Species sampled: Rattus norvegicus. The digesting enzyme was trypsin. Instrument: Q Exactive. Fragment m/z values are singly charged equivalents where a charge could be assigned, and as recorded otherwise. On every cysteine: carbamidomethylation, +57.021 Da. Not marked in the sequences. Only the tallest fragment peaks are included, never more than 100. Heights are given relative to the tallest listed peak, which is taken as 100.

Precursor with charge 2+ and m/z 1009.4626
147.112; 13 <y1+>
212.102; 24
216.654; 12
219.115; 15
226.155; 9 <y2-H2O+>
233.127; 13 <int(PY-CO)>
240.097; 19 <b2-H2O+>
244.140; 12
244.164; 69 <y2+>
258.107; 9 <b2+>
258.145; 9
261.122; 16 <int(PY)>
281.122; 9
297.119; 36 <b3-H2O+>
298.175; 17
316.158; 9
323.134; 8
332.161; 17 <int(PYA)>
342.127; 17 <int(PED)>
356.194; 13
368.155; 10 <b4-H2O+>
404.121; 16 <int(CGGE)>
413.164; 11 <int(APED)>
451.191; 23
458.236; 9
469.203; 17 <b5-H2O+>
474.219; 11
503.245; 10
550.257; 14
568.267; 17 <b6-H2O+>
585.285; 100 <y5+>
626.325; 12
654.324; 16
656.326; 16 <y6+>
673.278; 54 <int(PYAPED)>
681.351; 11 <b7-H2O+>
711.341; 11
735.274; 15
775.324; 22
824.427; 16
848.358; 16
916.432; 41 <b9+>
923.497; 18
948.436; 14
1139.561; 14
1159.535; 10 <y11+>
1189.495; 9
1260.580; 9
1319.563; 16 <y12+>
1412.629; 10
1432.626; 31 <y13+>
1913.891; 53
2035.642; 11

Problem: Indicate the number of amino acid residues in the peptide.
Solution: 19 residues.

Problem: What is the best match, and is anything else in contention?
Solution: {"EQGATVLCGGEPYAPEDPK": "near certain, 99%"}

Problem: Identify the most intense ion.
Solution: m/z 585.285 represents y5+, namely the last 5 residues (PEDPK), charge 1+.

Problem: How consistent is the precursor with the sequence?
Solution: By calculation the m/z is 1009.4622, which means an error of +0.4 ppm.

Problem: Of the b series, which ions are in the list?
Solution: b2 and b9.

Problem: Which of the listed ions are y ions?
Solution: y1, y2, y5, y6, y11, y12 and y13.